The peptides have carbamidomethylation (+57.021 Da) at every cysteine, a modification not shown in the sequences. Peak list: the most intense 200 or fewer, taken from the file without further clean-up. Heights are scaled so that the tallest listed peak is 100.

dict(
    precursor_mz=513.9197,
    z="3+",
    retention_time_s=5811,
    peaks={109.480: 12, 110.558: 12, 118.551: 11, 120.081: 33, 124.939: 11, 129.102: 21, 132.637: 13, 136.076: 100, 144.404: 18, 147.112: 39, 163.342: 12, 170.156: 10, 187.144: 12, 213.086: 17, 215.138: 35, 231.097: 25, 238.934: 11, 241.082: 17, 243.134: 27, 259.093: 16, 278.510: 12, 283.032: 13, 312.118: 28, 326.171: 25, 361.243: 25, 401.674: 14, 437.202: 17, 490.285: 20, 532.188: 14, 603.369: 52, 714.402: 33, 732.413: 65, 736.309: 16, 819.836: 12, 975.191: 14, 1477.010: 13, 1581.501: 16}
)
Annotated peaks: 129.102 = y1-H2O, 136.076 = Imm-Y, 147.112 = y1, 187.144 = internal-TI-CO, 215.138 = internal-TI, 231.097 = a2, 241.082 = b2-H2O, 243.134 = internal-LE, 259.093 = b2, 312.118 = b3-H2O, 361.243 = y3, 490.285 = y4, 532.188 = b5, 603.369 = y5, 714.402 = y6-H2O, 732.413 = y6
Interpretation: EEASDYLELETIK (confidence 99%)
Molecular formula: C67H106N14O27 | Cleavages seen: 7 of 12

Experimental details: This sample is of Sparus aurata origin. Sample conditions: material: liver; trial: net handling; time: 45 days. The peptides result from digestion with trypsin. The instrument used was Q Exactive.